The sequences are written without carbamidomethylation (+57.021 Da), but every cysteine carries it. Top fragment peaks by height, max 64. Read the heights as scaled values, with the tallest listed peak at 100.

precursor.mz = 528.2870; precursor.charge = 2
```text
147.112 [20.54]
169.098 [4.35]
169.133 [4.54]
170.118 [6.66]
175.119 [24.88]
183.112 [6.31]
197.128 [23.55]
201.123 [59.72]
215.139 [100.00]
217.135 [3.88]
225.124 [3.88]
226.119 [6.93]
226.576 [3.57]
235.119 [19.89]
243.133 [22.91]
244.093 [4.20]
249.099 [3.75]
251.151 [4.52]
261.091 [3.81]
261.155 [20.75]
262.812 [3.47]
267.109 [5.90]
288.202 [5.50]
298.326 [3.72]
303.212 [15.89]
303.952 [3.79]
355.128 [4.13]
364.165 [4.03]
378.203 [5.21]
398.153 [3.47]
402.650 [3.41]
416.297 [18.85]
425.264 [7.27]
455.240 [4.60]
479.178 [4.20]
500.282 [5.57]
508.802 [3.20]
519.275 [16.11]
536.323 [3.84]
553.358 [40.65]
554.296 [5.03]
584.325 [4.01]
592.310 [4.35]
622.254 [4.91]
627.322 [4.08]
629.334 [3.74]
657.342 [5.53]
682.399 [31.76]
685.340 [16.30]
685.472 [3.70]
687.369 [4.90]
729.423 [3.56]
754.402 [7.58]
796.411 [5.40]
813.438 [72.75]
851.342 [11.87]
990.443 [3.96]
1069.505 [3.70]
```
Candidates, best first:
  EIMEHIRK: 99%
Mods: none
Monoisotopic mass: 1054.5593 Da
Share of listed intensity explained: 52%
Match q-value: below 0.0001
Protein match: Small ribosomal subunit protein mS25 (MRPS25, P82663)
Position in protein: 97-104
Species: Homo sapiens
Neutral mass: 1054.559 Da
Peaks accounted for: y1 = 147.112; y2 = 303.212; y3 = 416.297; y4 = 553.358; y5 = 682.399; y6 = 813.438; b2 = 243.133; y4-NH3 = 536.323; y6-NH3 = 796.411; b2-H2O = 225.124; a2 = 215.139; precursor-H2O++ = 519.275; internal EH-H2O = 249.099; internal HI = 251.151; internal ME = 261.091; internal EH = 267.109

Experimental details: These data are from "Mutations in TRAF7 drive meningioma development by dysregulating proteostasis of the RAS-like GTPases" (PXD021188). Sample: Homo sapiens. The study asks how loss of the E3 ubiquitin ligase TRAF7, mutated in meningioma, rewires the proteome of primary meningeal cells. These shotgun proteome runs likely compare TRAF7 knockdown (shTRAF7) with GFP control knockdown (shGFP), in triplicate. Sample details: material: primary meningeal cells; extract: tryptic digest, total proteome. Digestion enzyme: trypsin. The peptides were measured on Q Exactive HF.